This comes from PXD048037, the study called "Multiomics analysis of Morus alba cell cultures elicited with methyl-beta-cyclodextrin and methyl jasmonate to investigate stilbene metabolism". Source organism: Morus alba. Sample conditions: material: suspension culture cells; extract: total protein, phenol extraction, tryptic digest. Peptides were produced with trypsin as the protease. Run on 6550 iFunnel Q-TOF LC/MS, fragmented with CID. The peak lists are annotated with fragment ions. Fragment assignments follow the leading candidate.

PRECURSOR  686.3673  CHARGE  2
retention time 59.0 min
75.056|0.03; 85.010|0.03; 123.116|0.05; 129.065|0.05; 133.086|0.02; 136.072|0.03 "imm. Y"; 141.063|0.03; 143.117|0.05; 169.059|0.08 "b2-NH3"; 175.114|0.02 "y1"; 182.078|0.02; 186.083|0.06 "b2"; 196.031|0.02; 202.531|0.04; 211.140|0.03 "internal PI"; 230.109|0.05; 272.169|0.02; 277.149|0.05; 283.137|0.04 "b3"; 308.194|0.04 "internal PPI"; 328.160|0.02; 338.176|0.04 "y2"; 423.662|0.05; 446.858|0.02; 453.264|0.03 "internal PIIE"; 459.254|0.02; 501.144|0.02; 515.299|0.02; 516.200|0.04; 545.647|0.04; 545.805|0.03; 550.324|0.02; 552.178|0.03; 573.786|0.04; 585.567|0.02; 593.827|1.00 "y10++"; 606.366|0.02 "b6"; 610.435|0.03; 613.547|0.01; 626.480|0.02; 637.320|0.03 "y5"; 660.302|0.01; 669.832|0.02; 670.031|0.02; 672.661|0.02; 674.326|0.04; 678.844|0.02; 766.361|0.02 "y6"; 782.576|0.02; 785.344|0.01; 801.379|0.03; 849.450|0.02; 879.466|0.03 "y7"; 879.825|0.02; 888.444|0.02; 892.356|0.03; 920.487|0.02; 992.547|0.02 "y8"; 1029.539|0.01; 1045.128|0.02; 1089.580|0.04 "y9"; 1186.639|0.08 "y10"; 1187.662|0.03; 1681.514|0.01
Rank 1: GQPPIIEGELYR
Assignment confidence: very high
Modified residues: none; Elemental formula: C62H98N16O19; Matched intensity: 57%; Bonds covered: 8 of 11; From protein: CS domain-containing protein (L484_006823, W9RP37); Residues: 192-203; Precursor neutral mass: 1370.720 Da; Residues whose order the peaks leave open: G1-Q2, G8-L10